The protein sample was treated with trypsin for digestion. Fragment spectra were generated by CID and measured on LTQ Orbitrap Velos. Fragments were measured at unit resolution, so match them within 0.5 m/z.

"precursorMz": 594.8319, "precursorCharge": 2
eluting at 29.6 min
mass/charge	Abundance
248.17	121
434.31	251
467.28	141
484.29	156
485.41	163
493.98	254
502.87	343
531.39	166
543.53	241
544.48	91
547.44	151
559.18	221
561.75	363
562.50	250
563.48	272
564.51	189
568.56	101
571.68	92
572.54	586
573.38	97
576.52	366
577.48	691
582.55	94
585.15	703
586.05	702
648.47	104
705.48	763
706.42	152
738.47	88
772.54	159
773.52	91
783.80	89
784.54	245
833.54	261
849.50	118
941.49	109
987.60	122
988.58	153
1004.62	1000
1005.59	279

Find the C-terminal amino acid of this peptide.
Lysine [K].

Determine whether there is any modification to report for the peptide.
The answer is no.

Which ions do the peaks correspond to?
248.17 (y2), 434.31 (y4), 467.28 (b5-17), 484.29 (b5), 502.87 (y10^2), 547.44 (y5), 648.47 (y6), 705.48 (y7), 706.42 (y7 M+1), 738.47 (b8-17), 833.54 (y8), 941.49 (b10), 987.60 (y10-17), 1004.62 (y10), 1005.59 (y10 M+1)

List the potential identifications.
AIGNQGTLSVTK (99%)

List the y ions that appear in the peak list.
y2, y4, y5, y6, y7, y8 and y10.

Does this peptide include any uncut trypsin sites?
No.

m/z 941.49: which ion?
The peak at m/z 941.49 belongs to b10, i.e. the first 10 residues (AIGNQGTLSV), charge 1+.